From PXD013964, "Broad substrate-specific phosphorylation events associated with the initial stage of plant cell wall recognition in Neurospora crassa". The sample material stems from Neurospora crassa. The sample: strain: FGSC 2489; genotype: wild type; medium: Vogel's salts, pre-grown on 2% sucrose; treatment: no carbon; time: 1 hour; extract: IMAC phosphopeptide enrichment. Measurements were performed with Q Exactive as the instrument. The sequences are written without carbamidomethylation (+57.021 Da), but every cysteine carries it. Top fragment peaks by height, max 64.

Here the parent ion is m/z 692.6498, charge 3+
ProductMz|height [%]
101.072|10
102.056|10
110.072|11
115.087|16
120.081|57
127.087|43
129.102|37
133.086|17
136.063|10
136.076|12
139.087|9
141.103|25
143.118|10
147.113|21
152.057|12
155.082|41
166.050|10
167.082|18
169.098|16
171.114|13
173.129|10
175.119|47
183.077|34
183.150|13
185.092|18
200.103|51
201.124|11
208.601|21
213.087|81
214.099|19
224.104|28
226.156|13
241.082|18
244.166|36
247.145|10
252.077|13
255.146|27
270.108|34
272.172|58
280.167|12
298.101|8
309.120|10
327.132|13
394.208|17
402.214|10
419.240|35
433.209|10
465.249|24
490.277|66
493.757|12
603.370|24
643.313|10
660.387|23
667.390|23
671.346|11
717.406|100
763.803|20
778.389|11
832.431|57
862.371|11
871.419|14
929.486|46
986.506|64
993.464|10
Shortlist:
1. AQNGGPMS(+79.97)PGLGPDGGLAFPR: 99%
Modifications: phosphorylation on S8
Chemical formula: C86H135N26O30PS
Precursor error: -1.0 ppm
Explained intensity: 62%
Backbone bonds with an ion: 10 of 20
Fragment matches: 717.406 = y7 | 213.087 = PD internal | 490.277 = y4 | 986.506 = y10 | 272.172 = y2 | 832.431 = y8 | 120.081 = imm. F | 200.103 = b2 | 175.119 = y1 | 929.486 = y9 | 127.087 = GP-CO internal | 155.082 = GP internal | 419.240 = y3 | 183.077 = b2-NH3 | 270.108 = GPD internal | 255.146 = y2-NH3 | 465.249 = y9++ | 660.387 = y6 | 185.092 = PD-CO internal | 171.114 = GL internal | 327.132 = GPDG internal | 493.757 = y10++ | 143.118 = GL-CO internal | 101.072 = imm. Q | 402.214 = y3-NH3